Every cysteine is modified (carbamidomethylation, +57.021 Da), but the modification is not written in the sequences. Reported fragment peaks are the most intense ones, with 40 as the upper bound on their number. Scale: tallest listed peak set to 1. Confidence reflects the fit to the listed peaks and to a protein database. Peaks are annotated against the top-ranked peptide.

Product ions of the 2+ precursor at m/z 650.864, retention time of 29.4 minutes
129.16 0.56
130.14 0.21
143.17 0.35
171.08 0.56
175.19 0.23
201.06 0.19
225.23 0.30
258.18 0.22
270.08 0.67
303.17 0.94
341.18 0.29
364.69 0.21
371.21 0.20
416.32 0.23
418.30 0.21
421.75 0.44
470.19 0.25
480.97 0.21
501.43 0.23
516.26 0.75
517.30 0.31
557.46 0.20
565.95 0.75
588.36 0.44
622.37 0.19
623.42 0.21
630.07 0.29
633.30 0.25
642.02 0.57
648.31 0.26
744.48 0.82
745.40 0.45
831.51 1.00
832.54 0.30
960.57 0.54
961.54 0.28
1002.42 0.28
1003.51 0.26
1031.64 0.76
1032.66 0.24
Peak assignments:
- y1, 175.19
- y2, 303.17
- y3, 418.30
- y5, 588.36
- y7, 744.48
- y8, 831.51
- y8 2+, 416.32
- y9, 960.57
- y9 2+, 480.97
- y10, 1031.64
- y10 2+, 516.26
- y11 2+, 565.95
- y12 2+, 622.37
- b2, 171.08
- b3, 270.08
- b4, 341.18
- b5, 470.19
- a2, 143.17
- prec-H2O 2+, 642.02
- y7 isotope, 745.40
- y8 isotope, 832.54
- y9 isotope, 961.54
- y10 isotope, 1032.66
Top hit: GLVAESGVAVDKR (prob. 99%)
Modified residues: none
Share of listed intensity explained: 71%
Residues the ladder does not order: G7-V8, A9-V10

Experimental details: Species of origin: Methylorubrum extorquens PA1. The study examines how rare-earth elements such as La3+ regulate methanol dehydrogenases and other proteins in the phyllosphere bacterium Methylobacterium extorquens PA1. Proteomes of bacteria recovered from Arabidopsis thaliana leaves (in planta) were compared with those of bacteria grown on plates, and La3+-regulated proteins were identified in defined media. Recorded for this sample: strain: PA1; material: bacterial cells. Digestion enzyme: trypsin. The spectra come from Orbitrap Fusion, and fragmentation was by HCD. MS2 resolution: low (0.5 m/z tolerance).